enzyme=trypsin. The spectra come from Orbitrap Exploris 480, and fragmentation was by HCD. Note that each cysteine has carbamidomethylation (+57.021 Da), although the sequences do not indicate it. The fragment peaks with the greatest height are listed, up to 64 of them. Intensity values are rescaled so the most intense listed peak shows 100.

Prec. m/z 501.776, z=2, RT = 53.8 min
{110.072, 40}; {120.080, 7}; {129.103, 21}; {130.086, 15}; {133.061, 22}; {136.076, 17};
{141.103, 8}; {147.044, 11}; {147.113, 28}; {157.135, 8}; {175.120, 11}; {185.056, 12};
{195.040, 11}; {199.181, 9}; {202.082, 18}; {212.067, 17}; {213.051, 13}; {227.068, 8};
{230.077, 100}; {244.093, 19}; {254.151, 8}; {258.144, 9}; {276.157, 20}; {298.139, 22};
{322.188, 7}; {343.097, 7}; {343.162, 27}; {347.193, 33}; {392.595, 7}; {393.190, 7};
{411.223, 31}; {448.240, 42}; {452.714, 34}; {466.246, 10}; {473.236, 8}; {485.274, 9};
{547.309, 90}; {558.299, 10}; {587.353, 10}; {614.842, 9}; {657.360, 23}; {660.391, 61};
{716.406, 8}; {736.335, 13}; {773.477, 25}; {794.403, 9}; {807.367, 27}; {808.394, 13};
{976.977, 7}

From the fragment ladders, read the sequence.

Charge 2+ and m/z 501.776 put the neutral mass of the precursor at 1001.537 Da.

With water plus a proton (19.018) as the starting point, the y ladder from the C-terminus reads:
y1 147.113: +128.095 = K
y2 276.157: +129.044 = E
y3 347.193: +71.036 = A
y4 448.240: +101.047 = T
y5 547.309: +99.069 = V
y6 660.391: +113.082 = L/I
y7 773.477: +113.086 = L/I
From the final y ion to the whole peptide (MH+): 229.07 = possibly D + N

From a start of one proton (1.007), the b ions read from the N-terminal end:
b2 230.077: +229.070 = possibly D + N
b3 343.162: +113.085 = L/I

What the steps support is [229.070 Da]LLVTAEK; they leave the rest open. Any L could be I.

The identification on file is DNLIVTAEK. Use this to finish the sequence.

The gap of 229.070 is DN, calculated 229.070.
Total: 1001.539 Da calculated, 1001.537 Da from the precursor.

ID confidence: confident, 99%
Ion assignments: 147.113: y1 +K, 276.157: y2 +E, 347.193: y3 +A, 448.240: y4 +T, 547.309: y5 +V, 660.391: y6 +I, 773.477: y7 +L, 230.077: b2 +DN, 343.162: b3 +L, 129.103: y1-H2O, 130.086: y1-NH3, 258.144: y2-H2O, 322.188: y6-NH3 2+, 212.067: b2-H2O, 213.051: b2-NH3, 202.082: a2